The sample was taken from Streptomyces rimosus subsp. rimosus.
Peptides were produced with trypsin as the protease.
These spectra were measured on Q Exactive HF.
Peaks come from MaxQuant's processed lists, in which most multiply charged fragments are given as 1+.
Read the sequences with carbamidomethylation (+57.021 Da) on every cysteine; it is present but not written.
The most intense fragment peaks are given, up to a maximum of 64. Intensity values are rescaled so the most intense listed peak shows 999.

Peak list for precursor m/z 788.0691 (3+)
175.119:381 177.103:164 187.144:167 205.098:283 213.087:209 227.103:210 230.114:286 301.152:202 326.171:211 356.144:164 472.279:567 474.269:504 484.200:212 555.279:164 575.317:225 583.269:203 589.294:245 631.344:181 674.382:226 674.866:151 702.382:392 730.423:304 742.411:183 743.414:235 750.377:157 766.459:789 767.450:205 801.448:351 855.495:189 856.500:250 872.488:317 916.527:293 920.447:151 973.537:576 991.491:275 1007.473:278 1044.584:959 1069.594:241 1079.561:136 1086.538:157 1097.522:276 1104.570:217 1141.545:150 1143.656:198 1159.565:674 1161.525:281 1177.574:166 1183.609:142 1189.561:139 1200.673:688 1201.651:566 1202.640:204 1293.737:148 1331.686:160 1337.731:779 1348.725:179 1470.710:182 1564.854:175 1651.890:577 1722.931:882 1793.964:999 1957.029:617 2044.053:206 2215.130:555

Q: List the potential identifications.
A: FGGGSYAASGGLHGVGASVVNALSAR
Reliability: 98%

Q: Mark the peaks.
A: 175.12 is y1; 730.42 is y7; 916.53 is y9; 1044.58 is y11; 1143.66 is y12; 1200.67 is y13; 1337.73 is y14; 1564.85 is y17; 1651.89 is y18; 1722.93 is y19; 1793.96 is y20; 1957.03 is y21; 2044.05 is y22; 1079.56 is y24²⁺; 2215.13 is y25; 205.10 is b2; 177.10 is a2; 230.11 is int(AAS)

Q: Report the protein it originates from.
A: DNA topoisomerase (ATP-hydrolyzing) (gyrB2, A0ABY3YWQ7), residues 121 to 146.